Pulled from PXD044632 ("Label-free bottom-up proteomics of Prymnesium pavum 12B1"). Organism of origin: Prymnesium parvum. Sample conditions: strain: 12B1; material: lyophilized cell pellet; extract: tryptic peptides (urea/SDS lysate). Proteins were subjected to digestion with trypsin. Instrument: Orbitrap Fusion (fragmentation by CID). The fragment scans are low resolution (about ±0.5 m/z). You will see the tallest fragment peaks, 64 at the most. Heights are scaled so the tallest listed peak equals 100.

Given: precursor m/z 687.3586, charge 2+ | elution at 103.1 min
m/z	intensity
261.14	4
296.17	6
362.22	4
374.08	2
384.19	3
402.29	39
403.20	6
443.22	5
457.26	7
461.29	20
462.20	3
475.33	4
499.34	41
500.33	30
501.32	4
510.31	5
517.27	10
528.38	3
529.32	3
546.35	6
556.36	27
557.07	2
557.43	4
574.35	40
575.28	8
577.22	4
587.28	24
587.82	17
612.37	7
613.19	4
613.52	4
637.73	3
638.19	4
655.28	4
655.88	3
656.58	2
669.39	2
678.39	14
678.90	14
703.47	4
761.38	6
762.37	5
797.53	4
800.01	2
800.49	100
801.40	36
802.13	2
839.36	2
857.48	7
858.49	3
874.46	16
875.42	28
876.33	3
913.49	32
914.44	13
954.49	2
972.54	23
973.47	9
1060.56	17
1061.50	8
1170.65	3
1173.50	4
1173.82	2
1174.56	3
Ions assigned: 402.29 (y(4)); 517.27 (y(5) +D); 703.47 (y(6) +W); 800.49 (y(7) +P); 913.49 (y(8) +L); 457.26 (y(8)++); 1060.56 (y(9) +M[Oxidation]); 587.28 (y(10)++ +I); 461.29 (b(4)); 574.35 (b(5) +L); 857.48 (b(7) +PW); 972.54 (b(8) +D); 1170.65 (b(10) +PT); 384.19 (y(4)-H2O); 499.34 (y(5)-H2O); 296.17 (b(3)-H2O); 443.22 (b(4)-H2O); 556.36 (b(5)-H2O); 954.49 (b(8)-H2O); 546.35 (a(5)); 678.39 (p-H2O++); 403.20 (y(4) iso1); 462.20 (b(4) iso1); 575.28 (b(5) iso1); 801.40 (y(7) iso1); 858.49 (b(7) iso1); 914.44 (y(8) iso1); 973.47 (b(8) iso1); 1061.50 (y(9) iso1)
Candidate: VTIM[Oxidation]LPWDPTGK (high)
Chemical formula: C63H100N14O18S | Precursor error: -2.5 ppm | Intensity explained: 71% | Cleavages seen: 8 of 11 | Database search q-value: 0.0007 | Protein match: 40S ribosomal protein S3 (AB1Y20_010291, A0AB34K8H5) | Residues the ladder does not order: V1-T2, P9-T10, G11-K12